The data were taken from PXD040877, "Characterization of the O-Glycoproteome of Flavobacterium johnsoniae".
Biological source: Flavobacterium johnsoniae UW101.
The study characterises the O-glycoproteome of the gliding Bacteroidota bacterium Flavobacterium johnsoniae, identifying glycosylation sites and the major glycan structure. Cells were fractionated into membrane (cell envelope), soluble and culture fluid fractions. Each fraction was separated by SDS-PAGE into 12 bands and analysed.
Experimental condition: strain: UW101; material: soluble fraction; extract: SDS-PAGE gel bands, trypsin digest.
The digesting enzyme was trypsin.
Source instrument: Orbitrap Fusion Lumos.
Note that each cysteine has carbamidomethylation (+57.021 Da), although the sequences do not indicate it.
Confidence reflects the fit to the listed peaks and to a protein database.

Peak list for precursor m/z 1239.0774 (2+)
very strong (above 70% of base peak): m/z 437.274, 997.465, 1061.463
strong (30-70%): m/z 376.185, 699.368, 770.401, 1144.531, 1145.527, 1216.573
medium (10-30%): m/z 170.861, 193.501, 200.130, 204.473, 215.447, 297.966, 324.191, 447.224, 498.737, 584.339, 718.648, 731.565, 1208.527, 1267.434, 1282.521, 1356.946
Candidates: {"[-17.0265]-QIVLFDAIEDAAFPEVNNM[+15.9949]EGR": "strong, 90%"}
Molecular formula: C109H165N27O37S
Theoretical neutral mass: 2476.1580 Da
Precursor mass error: -7.2 ppm
Explained intensity: 67%
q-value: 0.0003
Source protein: Phosphoenolpyruvate carboxylase (Fjoh_2806, A5FG47)
Location: 91-112
Observed mass: 2476.140 Da
Ions assigned:
y9: 1061.463
y10 +F: 1208.527
b3 +[-17.0265]-QIV: 324.191
b4 +L: 437.274
b5 +F: 584.339
b6 +D: 699.368
b7 +A: 770.401
y9-CH4SO: 997.465
y10-CH4SO: 1144.531
internal LFD: 376.185
internal LFDA: 447.224
y10-CH4SO isotope: 1145.527